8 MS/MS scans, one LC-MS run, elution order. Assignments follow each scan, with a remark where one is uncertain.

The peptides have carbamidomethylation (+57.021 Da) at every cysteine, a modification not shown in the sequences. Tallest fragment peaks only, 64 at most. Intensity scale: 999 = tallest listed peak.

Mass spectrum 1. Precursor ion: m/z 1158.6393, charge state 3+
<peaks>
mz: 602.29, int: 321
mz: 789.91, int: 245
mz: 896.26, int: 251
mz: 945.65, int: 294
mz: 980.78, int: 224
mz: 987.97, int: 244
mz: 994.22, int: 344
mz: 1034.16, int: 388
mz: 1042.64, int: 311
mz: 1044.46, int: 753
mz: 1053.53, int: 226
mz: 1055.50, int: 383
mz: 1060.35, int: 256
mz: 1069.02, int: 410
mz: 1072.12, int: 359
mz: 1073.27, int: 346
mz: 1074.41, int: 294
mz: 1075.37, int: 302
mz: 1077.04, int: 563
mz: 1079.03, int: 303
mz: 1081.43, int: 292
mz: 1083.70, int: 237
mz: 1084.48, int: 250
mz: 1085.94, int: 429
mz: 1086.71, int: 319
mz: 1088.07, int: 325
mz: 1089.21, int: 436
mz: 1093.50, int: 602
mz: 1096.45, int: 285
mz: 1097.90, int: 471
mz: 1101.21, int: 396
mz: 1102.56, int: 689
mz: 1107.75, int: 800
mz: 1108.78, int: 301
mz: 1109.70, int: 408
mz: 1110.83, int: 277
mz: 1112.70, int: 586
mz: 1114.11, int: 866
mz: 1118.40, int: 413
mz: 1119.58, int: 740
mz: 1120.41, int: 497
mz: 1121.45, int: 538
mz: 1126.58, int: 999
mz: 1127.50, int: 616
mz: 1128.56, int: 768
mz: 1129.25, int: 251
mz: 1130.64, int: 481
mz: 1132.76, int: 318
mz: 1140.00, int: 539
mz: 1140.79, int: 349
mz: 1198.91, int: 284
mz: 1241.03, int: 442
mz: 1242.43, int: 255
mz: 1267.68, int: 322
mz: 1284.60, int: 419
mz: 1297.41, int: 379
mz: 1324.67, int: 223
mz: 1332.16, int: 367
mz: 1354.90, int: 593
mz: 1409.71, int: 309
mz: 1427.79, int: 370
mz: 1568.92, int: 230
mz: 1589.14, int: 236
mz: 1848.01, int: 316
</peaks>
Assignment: unknown

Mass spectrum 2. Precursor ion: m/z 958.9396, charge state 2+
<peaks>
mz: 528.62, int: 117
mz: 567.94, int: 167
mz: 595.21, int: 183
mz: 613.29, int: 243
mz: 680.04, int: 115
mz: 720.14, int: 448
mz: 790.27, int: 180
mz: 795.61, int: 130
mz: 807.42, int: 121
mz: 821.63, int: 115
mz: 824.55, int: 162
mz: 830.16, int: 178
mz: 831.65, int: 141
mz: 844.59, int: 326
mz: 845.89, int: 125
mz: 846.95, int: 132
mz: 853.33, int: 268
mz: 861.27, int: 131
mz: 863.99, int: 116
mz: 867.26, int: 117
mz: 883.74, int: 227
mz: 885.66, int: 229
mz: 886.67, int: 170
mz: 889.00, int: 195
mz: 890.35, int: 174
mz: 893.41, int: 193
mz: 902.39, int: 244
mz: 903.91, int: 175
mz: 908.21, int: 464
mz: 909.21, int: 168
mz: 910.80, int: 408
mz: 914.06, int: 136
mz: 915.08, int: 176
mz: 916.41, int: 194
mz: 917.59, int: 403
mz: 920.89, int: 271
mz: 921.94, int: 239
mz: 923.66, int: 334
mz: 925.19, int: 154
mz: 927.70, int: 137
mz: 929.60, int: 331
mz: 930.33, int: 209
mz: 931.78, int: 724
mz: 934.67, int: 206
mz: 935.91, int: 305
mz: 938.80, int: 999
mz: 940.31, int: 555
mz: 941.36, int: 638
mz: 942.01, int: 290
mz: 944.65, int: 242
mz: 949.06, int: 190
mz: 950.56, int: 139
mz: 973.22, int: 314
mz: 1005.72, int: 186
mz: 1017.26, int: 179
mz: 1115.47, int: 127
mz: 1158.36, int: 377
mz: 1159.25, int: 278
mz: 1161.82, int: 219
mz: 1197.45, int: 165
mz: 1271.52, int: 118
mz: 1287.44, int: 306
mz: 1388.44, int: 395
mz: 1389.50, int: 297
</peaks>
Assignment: QETGITEGQGPVGEEEEK (confidence 90%)
PTMs: none
Calculated mass: 1915.8647 Da
Explained intensity: 17%
Labelled peaks:
<peaks>
mz: 528.62, int: 117 [unknown]
mz: 567.94, int: 167 [unknown]
mz: 595.21, int: 183 [unknown]
mz: 613.29, int: 243 [unknown]
mz: 680.04, int: 115 [unknown]
mz: 720.14, int: 448 [y6]
mz: 790.27, int: 180 [unknown]
mz: 795.61, int: 130 [unknown]
mz: 807.42, int: 121 [unknown]
mz: 821.63, int: 115 [unknown]
mz: 824.55, int: 162 [unknown]
mz: 830.16, int: 178 [unknown]
mz: 831.65, int: 141 [unknown]
mz: 844.59, int: 326 [unknown]
mz: 845.89, int: 125 [unknown]
mz: 846.95, int: 132 [unknown]
mz: 853.33, int: 268 [unknown]
mz: 861.27, int: 131 [unknown]
mz: 863.99, int: 116 [unknown]
mz: 867.26, int: 117 [unknown]
mz: 883.74, int: 227 [unknown]
mz: 885.66, int: 229 [unknown]
mz: 886.67, int: 170 [unknown]
mz: 889.00, int: 195 [unknown]
mz: 890.35, int: 174 [unknown]
mz: 893.41, int: 193 [unknown]
mz: 902.39, int: 244 [unknown]
mz: 903.91, int: 175 [unknown]
mz: 908.21, int: 464 [unknown]
mz: 909.21, int: 168 [unknown]
mz: 910.80, int: 408 [unknown]
mz: 914.06, int: 136 [unknown]
mz: 915.08, int: 176 [unknown]
mz: 916.41, int: 194 [y8]
mz: 917.59, int: 403 [unknown]
mz: 920.89, int: 271 [unknown]
mz: 921.94, int: 239 [unknown]
mz: 923.66, int: 334 [unknown]
mz: 925.19, int: 154 [unknown]
mz: 927.70, int: 137 [unknown]
mz: 929.60, int: 331 [unknown]
mz: 930.33, int: 209 [unknown]
mz: 931.78, int: 724 [unknown]
mz: 934.67, int: 206 [unknown]
mz: 935.91, int: 305 [unknown]
mz: 938.80, int: 999 [unknown]
mz: 940.31, int: 555 [unknown]
mz: 941.36, int: 638 [unknown]
mz: 942.01, int: 290 [unknown]
mz: 944.65, int: 242 [unknown]
mz: 949.06, int: 190 [unknown]
mz: 950.56, int: 139 [unknown]
mz: 973.22, int: 314 [y9]
mz: 1005.72, int: 186 [unknown]
mz: 1017.26, int: 179 [unknown]
mz: 1115.47, int: 127 [unknown]
mz: 1158.36, int: 377 [y11]
mz: 1159.25, int: 278 [y11 M+1]
mz: 1161.82, int: 219 [unknown]
mz: 1197.45, int: 165 [b12]
mz: 1271.52, int: 118 [unknown]
mz: 1287.44, int: 306 [y12]
mz: 1388.44, int: 395 [y13]
mz: 1389.50, int: 297 [y13 M+1]
</peaks>

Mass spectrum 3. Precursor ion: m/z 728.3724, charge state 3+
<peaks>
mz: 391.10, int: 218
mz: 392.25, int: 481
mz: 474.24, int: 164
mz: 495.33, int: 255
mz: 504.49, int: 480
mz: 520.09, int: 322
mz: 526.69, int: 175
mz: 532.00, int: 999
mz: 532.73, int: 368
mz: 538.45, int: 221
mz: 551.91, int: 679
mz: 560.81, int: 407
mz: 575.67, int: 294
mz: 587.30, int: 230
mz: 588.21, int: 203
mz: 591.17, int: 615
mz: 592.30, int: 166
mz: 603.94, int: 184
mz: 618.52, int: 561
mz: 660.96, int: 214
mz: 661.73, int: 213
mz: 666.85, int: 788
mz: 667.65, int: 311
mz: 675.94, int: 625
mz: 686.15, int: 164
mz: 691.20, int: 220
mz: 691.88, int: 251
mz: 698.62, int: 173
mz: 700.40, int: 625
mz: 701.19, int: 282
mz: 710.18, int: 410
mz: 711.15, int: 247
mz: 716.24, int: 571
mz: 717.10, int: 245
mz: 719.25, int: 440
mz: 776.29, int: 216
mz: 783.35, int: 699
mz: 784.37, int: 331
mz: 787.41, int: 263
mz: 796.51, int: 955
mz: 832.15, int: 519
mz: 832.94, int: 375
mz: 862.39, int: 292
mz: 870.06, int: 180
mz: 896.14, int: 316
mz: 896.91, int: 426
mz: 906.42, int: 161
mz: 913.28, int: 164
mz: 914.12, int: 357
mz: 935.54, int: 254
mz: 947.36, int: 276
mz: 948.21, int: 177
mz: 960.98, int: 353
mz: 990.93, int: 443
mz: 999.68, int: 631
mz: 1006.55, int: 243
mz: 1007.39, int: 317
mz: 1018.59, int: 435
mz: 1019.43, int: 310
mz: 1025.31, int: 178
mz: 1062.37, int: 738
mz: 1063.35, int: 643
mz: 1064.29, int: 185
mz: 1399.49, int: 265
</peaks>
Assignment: none found

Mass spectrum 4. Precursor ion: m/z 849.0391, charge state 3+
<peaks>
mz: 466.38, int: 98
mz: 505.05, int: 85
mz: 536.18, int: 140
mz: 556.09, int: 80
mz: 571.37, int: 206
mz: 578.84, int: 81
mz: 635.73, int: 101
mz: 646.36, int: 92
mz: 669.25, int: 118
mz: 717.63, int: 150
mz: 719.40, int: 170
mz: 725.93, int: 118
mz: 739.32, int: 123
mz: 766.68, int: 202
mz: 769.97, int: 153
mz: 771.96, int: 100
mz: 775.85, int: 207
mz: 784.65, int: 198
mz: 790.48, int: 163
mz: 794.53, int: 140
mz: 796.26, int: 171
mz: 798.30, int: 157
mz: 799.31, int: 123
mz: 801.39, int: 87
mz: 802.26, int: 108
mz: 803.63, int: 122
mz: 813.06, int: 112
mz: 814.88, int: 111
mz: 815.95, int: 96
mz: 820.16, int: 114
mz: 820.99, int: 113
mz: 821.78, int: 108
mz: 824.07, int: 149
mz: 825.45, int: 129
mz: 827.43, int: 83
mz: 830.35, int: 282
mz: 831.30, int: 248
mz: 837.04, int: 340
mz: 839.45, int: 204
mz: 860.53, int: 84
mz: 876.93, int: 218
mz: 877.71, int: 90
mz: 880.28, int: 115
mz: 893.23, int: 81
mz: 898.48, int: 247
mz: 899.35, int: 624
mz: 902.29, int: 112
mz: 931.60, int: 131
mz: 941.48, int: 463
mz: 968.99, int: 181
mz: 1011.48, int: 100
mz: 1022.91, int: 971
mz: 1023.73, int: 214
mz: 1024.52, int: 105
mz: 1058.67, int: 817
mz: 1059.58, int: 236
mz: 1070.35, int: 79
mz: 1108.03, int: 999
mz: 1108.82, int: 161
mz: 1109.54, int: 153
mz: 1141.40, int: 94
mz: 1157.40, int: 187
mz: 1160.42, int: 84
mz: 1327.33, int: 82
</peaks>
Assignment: GSSVVAYEGQSWHDYCFHCKK (confidence 90%)
PTMs: only the fixed ones
Calculated mass: 2544.0951 Da
Explained intensity: 34%
Labelled peaks:
<peaks>
mz: 466.38, int: 98 [unknown]
mz: 505.05, int: 85 [unknown]
mz: 536.18, int: 140 [unknown]
mz: 556.09, int: 80 [unknown]
mz: 571.37, int: 206 [unknown]
mz: 578.84, int: 81 [unknown]
mz: 635.73, int: 101 [unknown]
mz: 646.36, int: 92 [b7-H2O]
mz: 669.25, int: 118 [unknown]
mz: 717.63, int: 150 [unknown]
mz: 719.40, int: 170 [y5]
mz: 725.93, int: 118 [unknown]
mz: 739.32, int: 123 [unknown]
mz: 766.68, int: 202 [unknown]
mz: 769.97, int: 153 [unknown]
mz: 771.96, int: 100 [unknown]
mz: 775.85, int: 207 [unknown]
mz: 784.65, int: 198 [y11^2]
mz: 790.48, int: 163 [unknown]
mz: 794.53, int: 140 [unknown]
mz: 796.26, int: 171 [unknown]
mz: 798.30, int: 157 [unknown]
mz: 799.31, int: 123 [unknown]
mz: 801.39, int: 87 [unknown]
mz: 802.26, int: 108 [unknown]
mz: 803.63, int: 122 [unknown]
mz: 813.06, int: 112 [unknown]
mz: 814.88, int: 111 [unknown]
mz: 815.95, int: 96 [unknown]
mz: 820.16, int: 114 [unknown]
mz: 820.99, int: 113 [unknown]
mz: 821.78, int: 108 [unknown]
mz: 824.07, int: 149 [unknown]
mz: 825.45, int: 129 [unknown]
mz: 827.43, int: 83 [unknown]
mz: 830.35, int: 282 [unknown]
mz: 831.30, int: 248 [unknown]
mz: 837.04, int: 340 [unknown]
mz: 839.45, int: 204 [unknown]
mz: 860.53, int: 84 [unknown]
mz: 876.93, int: 218 [y13^2]
mz: 877.71, int: 90 [unknown]
mz: 880.28, int: 115 [unknown]
mz: 893.23, int: 81 [unknown]
mz: 898.48, int: 247 [unknown]
mz: 899.35, int: 624 [unknown]
mz: 902.29, int: 112 [unknown]
mz: 931.60, int: 131 [unknown]
mz: 941.48, int: 463 [y14^2]
mz: 968.99, int: 181 [unknown]
mz: 1011.48, int: 100 [unknown]
mz: 1022.91, int: 971 [y15^2]
mz: 1023.73, int: 214 [unknown]
mz: 1024.52, int: 105 [unknown]
mz: 1058.67, int: 817 [y16^2]
mz: 1059.58, int: 236 [unknown]
mz: 1070.35, int: 79 [unknown]
mz: 1108.03, int: 999 [y17^2]
mz: 1108.82, int: 161 [unknown]
mz: 1109.54, int: 153 [unknown]
mz: 1141.40, int: 94 [unknown]
mz: 1157.40, int: 187 [y8]
mz: 1160.42, int: 84 [unknown]
mz: 1327.33, int: 82 [unknown]
</peaks>

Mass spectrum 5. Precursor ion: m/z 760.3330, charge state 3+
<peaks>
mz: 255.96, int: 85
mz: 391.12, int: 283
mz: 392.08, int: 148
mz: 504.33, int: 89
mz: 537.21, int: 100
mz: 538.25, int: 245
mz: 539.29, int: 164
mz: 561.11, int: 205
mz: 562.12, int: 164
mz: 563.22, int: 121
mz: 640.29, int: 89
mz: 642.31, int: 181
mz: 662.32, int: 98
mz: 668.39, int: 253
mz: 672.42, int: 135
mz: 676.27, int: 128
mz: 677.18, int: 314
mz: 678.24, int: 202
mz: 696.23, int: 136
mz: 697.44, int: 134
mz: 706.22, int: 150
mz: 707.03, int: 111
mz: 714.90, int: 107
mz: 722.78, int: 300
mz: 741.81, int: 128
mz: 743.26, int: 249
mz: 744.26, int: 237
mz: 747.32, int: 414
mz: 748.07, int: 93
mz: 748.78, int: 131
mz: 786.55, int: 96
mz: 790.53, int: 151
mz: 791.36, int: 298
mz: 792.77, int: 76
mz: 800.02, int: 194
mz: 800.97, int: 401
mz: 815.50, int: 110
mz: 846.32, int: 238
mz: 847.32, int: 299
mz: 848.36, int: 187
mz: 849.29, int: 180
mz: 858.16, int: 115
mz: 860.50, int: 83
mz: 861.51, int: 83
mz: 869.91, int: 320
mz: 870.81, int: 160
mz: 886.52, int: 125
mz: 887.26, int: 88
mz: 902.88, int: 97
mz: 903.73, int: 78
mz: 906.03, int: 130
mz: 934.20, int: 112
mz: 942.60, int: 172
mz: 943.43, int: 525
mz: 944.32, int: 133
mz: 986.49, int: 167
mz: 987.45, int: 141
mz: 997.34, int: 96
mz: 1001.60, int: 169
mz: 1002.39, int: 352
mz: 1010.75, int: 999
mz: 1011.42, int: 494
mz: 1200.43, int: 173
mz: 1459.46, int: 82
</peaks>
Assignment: SMGMASLLDGGSGGGDYHHHHR (confidence 65%)
Labelled peaks:
<peaks>
mz: 255.96, int: 85 [unknown]
mz: 391.12, int: 283 [unknown]
mz: 392.08, int: 148 [unknown]
mz: 504.33, int: 89 [unknown]
mz: 537.21, int: 100 [a6]
mz: 538.25, int: 245 [unknown]
mz: 539.29, int: 164 [unknown]
mz: 561.11, int: 205 [unknown]
mz: 562.12, int: 164 [unknown]
mz: 563.22, int: 121 [unknown]
mz: 640.29, int: 89 [unknown]
mz: 642.31, int: 181 [unknown]
mz: 662.32, int: 98 [unknown]
mz: 668.39, int: 253 [unknown]
mz: 672.42, int: 135 [unknown]
mz: 676.27, int: 128 [unknown]
mz: 677.18, int: 314 [unknown]
mz: 678.24, int: 202 [unknown]
mz: 696.23, int: 136 [unknown]
mz: 697.44, int: 134 [unknown]
mz: 706.22, int: 150 [unknown]
mz: 707.03, int: 111 [unknown]
mz: 714.90, int: 107 [unknown]
mz: 722.78, int: 300 [unknown]
mz: 741.81, int: 128 [unknown]
mz: 743.26, int: 249 [unknown]
mz: 744.26, int: 237 [unknown]
mz: 747.32, int: 414 [unknown]
mz: 748.07, int: 93 [unknown]
mz: 748.78, int: 131 [unknown]
mz: 786.55, int: 96 [unknown]
mz: 790.53, int: 151 [unknown]
mz: 791.36, int: 298 [b8]
mz: 792.77, int: 76 [unknown]
mz: 800.02, int: 194 [unknown]
mz: 800.97, int: 401 [y15^2]
mz: 815.50, int: 110 [unknown]
mz: 846.32, int: 238 [unknown]
mz: 847.32, int: 299 [b18^2]
mz: 848.36, int: 187 [unknown]
mz: 849.29, int: 180 [unknown]
mz: 858.16, int: 115 [y16^2]
mz: 860.50, int: 83 [unknown]
mz: 861.51, int: 83 [unknown]
mz: 869.91, int: 320 [unknown]
mz: 870.81, int: 160 [unknown]
mz: 886.52, int: 125 [y6]
mz: 887.26, int: 88 [unknown]
mz: 902.88, int: 97 [unknown]
mz: 903.73, int: 78 [unknown]
mz: 906.03, int: 130 [unknown]
mz: 934.20, int: 112 [unknown]
mz: 942.60, int: 172 [unknown]
mz: 943.43, int: 525 [unknown]
mz: 944.32, int: 133 [unknown]
mz: 986.49, int: 167 [unknown]
mz: 987.45, int: 141 [unknown]
mz: 997.34, int: 96 [unknown]
mz: 1001.60, int: 169 [y7]
mz: 1002.39, int: 352 [y19^2]
mz: 1010.75, int: 999 [unknown]
mz: 1011.42, int: 494 [unknown]
mz: 1200.43, int: 173 [unknown]
mz: 1459.46, int: 82 [unknown]
</peaks>

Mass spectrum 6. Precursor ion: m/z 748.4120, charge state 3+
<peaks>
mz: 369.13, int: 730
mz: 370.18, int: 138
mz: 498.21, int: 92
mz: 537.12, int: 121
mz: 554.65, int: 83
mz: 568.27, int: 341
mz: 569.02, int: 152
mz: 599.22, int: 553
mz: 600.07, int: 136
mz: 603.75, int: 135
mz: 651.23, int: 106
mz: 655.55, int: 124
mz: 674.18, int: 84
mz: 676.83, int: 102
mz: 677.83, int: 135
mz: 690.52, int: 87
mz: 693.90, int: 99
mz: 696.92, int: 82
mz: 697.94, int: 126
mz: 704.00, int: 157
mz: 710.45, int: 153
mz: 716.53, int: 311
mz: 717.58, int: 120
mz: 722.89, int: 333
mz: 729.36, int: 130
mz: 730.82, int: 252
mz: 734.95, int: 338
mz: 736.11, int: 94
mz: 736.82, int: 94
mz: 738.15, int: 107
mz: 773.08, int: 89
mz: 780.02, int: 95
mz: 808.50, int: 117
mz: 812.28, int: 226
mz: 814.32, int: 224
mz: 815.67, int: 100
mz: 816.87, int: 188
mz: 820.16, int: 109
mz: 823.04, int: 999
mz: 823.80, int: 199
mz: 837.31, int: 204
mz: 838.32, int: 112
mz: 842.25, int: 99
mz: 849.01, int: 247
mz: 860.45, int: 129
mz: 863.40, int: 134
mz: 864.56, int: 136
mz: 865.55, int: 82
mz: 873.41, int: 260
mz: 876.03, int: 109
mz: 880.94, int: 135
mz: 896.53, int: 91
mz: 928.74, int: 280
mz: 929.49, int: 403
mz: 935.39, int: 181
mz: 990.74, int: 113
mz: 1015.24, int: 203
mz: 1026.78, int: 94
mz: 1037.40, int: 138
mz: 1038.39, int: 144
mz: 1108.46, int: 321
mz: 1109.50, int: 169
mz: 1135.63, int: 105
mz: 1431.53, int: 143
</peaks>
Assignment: VYGALFWSLAPLINVTEPPR (confidence 99%)
PTMs: none
Calculated mass: 2242.2150 Da
Explained intensity: 50%
Labelled peaks:
<peaks>
mz: 369.13, int: 730 [y3]
mz: 370.18, int: 138 [y3 M+1]
mz: 498.21, int: 92 [y4]
mz: 537.12, int: 121 [unknown]
mz: 554.65, int: 83 [b10^2]
mz: 568.27, int: 341 [y10^2]
mz: 569.02, int: 152 [unknown]
mz: 599.22, int: 553 [y5]
mz: 600.07, int: 136 [y5 M+1]
mz: 603.75, int: 135 [y11^2 or b11^2]
mz: 651.23, int: 106 [b6]
mz: 655.55, int: 124 [unknown]
mz: 674.18, int: 84 [unknown]
mz: 676.83, int: 102 [unknown]
mz: 677.83, int: 135 [unknown]
mz: 690.52, int: 87 [unknown]
mz: 693.90, int: 99 [unknown]
mz: 696.92, int: 82 [unknown]
mz: 697.94, int: 126 [unknown]
mz: 704.00, int: 157 [y13^2]
mz: 710.45, int: 153 [unknown]
mz: 716.53, int: 311 [b13^2]
mz: 717.58, int: 120 [unknown]
mz: 722.89, int: 333 [unknown]
mz: 729.36, int: 130 [unknown]
mz: 730.82, int: 252 [unknown]
mz: 734.95, int: 338 [unknown]
mz: 736.11, int: 94 [unknown]
mz: 736.82, int: 94 [unknown]
mz: 738.15, int: 107 [unknown]
mz: 773.08, int: 89 [unknown]
mz: 780.02, int: 95 [unknown]
mz: 808.50, int: 117 [unknown]
mz: 812.28, int: 226 [y7]
mz: 814.32, int: 224 [unknown]
mz: 815.67, int: 100 [unknown]
mz: 816.87, int: 188 [unknown]
mz: 820.16, int: 109 [unknown]
mz: 823.04, int: 999 [b15^2]
mz: 823.80, int: 199 [unknown]
mz: 837.31, int: 204 [b7]
mz: 838.32, int: 112 [b7 M+1]
mz: 842.25, int: 99 [unknown]
mz: 849.01, int: 247 [unknown]
mz: 860.45, int: 129 [unknown]
mz: 863.40, int: 134 [unknown]
mz: 864.56, int: 136 [b16-H2O^2]
mz: 865.55, int: 82 [unknown]
mz: 873.41, int: 260 [b16^2]
mz: 876.03, int: 109 [unknown]
mz: 880.94, int: 135 [unknown]
mz: 896.53, int: 91 [unknown]
mz: 928.74, int: 280 [unknown]
mz: 929.49, int: 403 [b17-H2O^2 or b17-NH3^2]
mz: 935.39, int: 181 [unknown]
mz: 990.74, int: 113 [unknown]
mz: 1015.24, int: 203 [unknown]
mz: 1026.78, int: 94 [unknown]
mz: 1037.40, int: 138 [b9]
mz: 1038.39, int: 144 [y9]
mz: 1108.46, int: 321 [b10]
mz: 1109.50, int: 169 [b10 M+1]
mz: 1135.63, int: 105 [y10]
mz: 1431.53, int: 143 [unknown]
</peaks>

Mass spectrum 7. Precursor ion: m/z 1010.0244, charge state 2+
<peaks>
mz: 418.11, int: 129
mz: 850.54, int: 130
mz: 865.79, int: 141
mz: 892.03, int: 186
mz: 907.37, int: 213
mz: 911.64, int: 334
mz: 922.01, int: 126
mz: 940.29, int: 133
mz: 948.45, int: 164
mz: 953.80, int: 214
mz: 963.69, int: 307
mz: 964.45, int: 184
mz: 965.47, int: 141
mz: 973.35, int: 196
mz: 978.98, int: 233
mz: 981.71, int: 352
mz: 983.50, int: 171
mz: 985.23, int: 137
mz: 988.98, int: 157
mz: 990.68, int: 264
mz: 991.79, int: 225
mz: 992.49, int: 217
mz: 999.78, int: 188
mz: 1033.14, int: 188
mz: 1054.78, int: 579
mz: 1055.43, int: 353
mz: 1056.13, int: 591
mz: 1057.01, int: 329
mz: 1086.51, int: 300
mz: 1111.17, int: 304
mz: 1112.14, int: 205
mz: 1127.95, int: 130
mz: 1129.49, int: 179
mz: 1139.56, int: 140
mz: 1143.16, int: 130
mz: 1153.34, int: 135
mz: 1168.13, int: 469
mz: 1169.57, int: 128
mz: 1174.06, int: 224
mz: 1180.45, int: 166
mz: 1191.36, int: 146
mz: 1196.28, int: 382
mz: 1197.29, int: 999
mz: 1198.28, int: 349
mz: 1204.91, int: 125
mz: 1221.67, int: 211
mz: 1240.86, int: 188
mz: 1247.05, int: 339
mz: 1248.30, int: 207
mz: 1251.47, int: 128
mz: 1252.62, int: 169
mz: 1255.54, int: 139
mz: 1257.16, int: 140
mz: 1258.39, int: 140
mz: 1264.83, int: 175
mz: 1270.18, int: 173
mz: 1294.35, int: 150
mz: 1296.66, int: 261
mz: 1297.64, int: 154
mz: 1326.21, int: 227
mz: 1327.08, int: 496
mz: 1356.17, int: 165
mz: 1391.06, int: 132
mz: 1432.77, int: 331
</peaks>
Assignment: no reliable match

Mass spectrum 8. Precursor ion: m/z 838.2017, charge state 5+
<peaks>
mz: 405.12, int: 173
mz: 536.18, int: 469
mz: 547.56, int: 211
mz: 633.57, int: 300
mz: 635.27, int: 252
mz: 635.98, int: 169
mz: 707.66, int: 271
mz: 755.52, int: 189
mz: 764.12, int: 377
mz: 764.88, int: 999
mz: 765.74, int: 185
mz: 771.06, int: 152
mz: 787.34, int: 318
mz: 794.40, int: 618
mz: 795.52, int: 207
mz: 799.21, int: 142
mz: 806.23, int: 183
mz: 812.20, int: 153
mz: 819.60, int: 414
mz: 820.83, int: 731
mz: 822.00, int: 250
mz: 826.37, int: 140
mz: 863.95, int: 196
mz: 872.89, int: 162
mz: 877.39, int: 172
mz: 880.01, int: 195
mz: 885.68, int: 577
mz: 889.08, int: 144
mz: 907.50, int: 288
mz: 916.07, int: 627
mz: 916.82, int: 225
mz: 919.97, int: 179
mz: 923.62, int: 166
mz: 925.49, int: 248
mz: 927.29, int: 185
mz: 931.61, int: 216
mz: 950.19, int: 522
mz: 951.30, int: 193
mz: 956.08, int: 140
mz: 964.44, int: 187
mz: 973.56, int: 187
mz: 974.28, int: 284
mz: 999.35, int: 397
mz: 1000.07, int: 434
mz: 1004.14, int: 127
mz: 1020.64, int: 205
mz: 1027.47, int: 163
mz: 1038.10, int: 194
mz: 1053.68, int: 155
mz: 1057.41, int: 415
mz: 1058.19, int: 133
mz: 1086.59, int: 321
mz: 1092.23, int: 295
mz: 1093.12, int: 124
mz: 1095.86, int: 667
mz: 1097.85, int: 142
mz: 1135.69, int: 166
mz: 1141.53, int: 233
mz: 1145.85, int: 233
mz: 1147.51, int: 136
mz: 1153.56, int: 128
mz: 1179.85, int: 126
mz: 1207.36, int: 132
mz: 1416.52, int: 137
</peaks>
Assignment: MLGQTPTKEELDAIIEEVDEDGSGTIDFEEFLVMMVR (confidence 90%)
PTMs: none
Calculated mass: 4185.9684 Da
Explained intensity: 38%
Labelled peaks:
<peaks>
mz: 405.12, int: 173 [y3]
mz: 536.18, int: 469 [y4]
mz: 547.56, int: 211 [unknown]
mz: 633.57, int: 300 [unknown]
mz: 635.27, int: 252 [y5]
mz: 635.98, int: 169 [unknown]
mz: 707.66, int: 271 [unknown]
mz: 755.52, int: 189 [unknown]
mz: 764.12, int: 377 [unknown]
mz: 764.88, int: 999 [y12^2 or b14^2]
mz: 765.74, int: 185 [unknown]
mz: 771.06, int: 152 [unknown]
mz: 787.34, int: 318 [unknown]
mz: 794.40, int: 618 [unknown]
mz: 795.52, int: 207 [unknown]
mz: 799.21, int: 142 [unknown]
mz: 806.23, int: 183 [unknown]
mz: 812.20, int: 153 [unknown]
mz: 819.60, int: 414 [unknown]
mz: 820.83, int: 731 [b15^2]
mz: 822.00, int: 250 [unknown]
mz: 826.37, int: 140 [unknown]
mz: 863.95, int: 196 [unknown]
mz: 872.89, int: 162 [unknown]
mz: 877.39, int: 172 [y7-H2O]
mz: 880.01, int: 195 [unknown]
mz: 885.68, int: 577 [b16^2]
mz: 889.08, int: 144 [unknown]
mz: 907.50, int: 288 [unknown]
mz: 916.07, int: 627 [y16^2]
mz: 916.82, int: 225 [unknown]
mz: 919.97, int: 179 [unknown]
mz: 923.62, int: 166 [unknown]
mz: 925.49, int: 248 [unknown]
mz: 927.29, int: 185 [unknown]
mz: 931.61, int: 216 [unknown]
mz: 950.19, int: 522 [b17^2]
mz: 951.30, int: 193 [unknown]
mz: 956.08, int: 140 [unknown]
mz: 964.44, int: 187 [unknown]
mz: 973.56, int: 187 [y17^2]
mz: 974.28, int: 284 [unknown]
mz: 999.35, int: 397 [b18^2]
mz: 1000.07, int: 434 [unknown]
mz: 1004.14, int: 127 [unknown]
mz: 1020.64, int: 205 [unknown]
mz: 1027.47, int: 163 [unknown]
mz: 1038.10, int: 194 [y18^2]
mz: 1053.68, int: 155 [unknown]
mz: 1057.41, int: 415 [b19^2]
mz: 1058.19, int: 133 [unknown]
mz: 1086.59, int: 321 [unknown]
mz: 1092.23, int: 295 [unknown]
mz: 1093.12, int: 124 [unknown]
mz: 1095.86, int: 667 [y19^2]
mz: 1097.85, int: 142 [unknown]
mz: 1135.69, int: 166 [unknown]
mz: 1141.53, int: 233 [unknown]
mz: 1145.85, int: 233 [unknown]
mz: 1147.51, int: 136 [unknown]
mz: 1153.56, int: 128 [y9]
mz: 1179.85, int: 126 [unknown]
mz: 1207.36, int: 132 [unknown]
mz: 1416.52, int: 137 [unknown]
</peaks>

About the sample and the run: Digested with trypsin. Peptide fragmentation: CID. Fragment m/z values are accurate only to about 0.5.